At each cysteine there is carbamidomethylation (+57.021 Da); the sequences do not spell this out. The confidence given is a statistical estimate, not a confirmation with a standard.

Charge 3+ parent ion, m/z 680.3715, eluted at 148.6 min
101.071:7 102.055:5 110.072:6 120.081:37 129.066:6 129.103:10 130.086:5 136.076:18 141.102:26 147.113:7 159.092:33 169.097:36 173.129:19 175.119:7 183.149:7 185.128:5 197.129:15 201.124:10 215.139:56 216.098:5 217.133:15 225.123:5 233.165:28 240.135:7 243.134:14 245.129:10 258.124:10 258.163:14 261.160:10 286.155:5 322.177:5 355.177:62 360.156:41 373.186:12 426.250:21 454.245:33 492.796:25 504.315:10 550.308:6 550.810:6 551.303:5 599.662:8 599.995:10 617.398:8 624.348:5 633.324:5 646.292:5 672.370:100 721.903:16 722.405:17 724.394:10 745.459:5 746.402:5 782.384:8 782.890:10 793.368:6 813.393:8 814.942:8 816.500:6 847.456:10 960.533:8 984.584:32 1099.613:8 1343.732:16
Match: EIPAWVPFDPAAQITKQK
Probability correct: 0.99
Could also be: none found
Modifications: none; Formula: C96H147N23O26; Calculated monoisotopic mass: 2038.0888 Da; Error: +1.9 ppm; Intensity explained: 74%; Bond coverage: 11 of 17; Protein match: Zinc-alpha-2-glycoprotein (AZGP1, P25311); Taxon: Homo sapiens; Order taken from the database: E1-I2, P3-A4, P7-F8, P10-A11, T15-Q17
Matched peaks:
101.071 7 imm(Q)
102.055 5 a1
110.072 6 none
120.081 37 imm(F)
129.066 6 none
129.103 10 y1-H2O
130.086 5 y1-NH3
136.076 18 none
141.102 26 int PA-CO
147.113 7 y1
159.092 33 imm(W)
169.097 36 int PA
173.129 19 none
175.119 7 none
183.149 7 none
185.128 5 none
197.129 15 int VP
201.124 10 none
215.139 56 a2
216.098 5 none
217.133 15 int PF-CO
225.123 5 b2-H2O
233.165 28 none
240.135 7 int PAA
243.134 14 b2
245.129 10 int PF
258.124 10 int AW
258.163 14 none
261.160 10 none
286.155 5 int WV
322.177 5 b3-H2O
355.177 62 int PAW
360.156 41 int PFD
373.186 12 none
426.250 21 none
454.245 33 int PAWV
492.796 25 y9++
504.315 10 y4
550.308 6 y10++
550.810 6 y10++ 13C
551.303 5 none
599.662 8 y16+++
599.995 10 y16+++ 13C
617.398 8 y5
624.348 5 none
633.324 5 none
646.292 5 none
672.370 100 y12++
721.903 16 y13++
722.405 17 y13++ 13C
724.394 10 none
745.459 5 y6
746.402 5 none
782.384 8 none
782.890 10 none
793.368 6 none
813.393 8 none
814.942 8 y14++
816.500 6 y7
847.456 10 none
960.533 8 none
984.584 32 y9
1099.613 8 y10
1343.732 16 y12

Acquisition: The material is from Homo sapiens. Conditions of this sample: material: prostate tissue, formalin-fixed paraffin-embedded; method: Super-SILAC spike-in standard, SAX fractionation, Q Exactive; extract: whole cell protein extract, FASP digest. Proteins were cut into peptides with trypsin. Frag. method: HCD.